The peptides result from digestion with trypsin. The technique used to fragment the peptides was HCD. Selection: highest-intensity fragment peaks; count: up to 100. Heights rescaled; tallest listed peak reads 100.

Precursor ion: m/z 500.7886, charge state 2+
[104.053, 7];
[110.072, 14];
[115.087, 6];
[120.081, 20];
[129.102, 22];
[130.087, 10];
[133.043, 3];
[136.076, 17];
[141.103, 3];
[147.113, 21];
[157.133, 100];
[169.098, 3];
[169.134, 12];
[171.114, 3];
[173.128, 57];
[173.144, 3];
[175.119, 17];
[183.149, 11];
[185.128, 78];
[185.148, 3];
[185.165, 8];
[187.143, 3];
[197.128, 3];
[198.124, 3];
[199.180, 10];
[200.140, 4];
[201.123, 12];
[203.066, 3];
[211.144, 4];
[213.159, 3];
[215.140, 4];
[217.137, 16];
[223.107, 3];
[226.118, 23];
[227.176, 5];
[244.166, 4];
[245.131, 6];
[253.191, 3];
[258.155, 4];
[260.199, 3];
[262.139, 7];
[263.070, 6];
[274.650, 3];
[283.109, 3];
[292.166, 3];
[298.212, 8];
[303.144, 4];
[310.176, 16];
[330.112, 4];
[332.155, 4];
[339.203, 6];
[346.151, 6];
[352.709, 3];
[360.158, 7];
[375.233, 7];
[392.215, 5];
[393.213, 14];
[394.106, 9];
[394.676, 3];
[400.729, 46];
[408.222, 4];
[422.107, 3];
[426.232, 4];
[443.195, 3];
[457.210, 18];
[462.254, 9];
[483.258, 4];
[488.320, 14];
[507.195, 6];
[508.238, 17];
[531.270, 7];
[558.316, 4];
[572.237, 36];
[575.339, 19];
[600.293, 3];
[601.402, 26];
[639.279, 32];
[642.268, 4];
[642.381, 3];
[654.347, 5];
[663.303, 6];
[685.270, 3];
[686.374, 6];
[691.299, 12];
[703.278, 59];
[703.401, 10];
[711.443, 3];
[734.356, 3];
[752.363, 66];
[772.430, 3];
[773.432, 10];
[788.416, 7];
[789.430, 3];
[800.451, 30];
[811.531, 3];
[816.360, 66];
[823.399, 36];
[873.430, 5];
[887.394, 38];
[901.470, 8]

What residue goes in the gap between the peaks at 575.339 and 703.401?
The distance between the peaks is 128.062, which fits the residue mass of glutamine (Q), 128.059.

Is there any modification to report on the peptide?
No.

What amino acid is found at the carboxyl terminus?
Residue: lysine (K).

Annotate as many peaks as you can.
129.102 -> y1-H2O; 130.087 -> y1-NH3; 147.113 -> y1; 173.128 -> a2; 201.123 -> b2; 262.139 -> y2; 392.215 -> y7-NH3++; 400.729 -> y7++; 408.222 -> b4-H2O; 426.232 -> b4; 462.254 -> y4; 558.316 -> y5-NH3; 575.339 -> y5; 686.374 -> y6-NH3; 703.401 -> y6; 800.451 -> y7

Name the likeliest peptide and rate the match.
  SLPQISIDK | 99%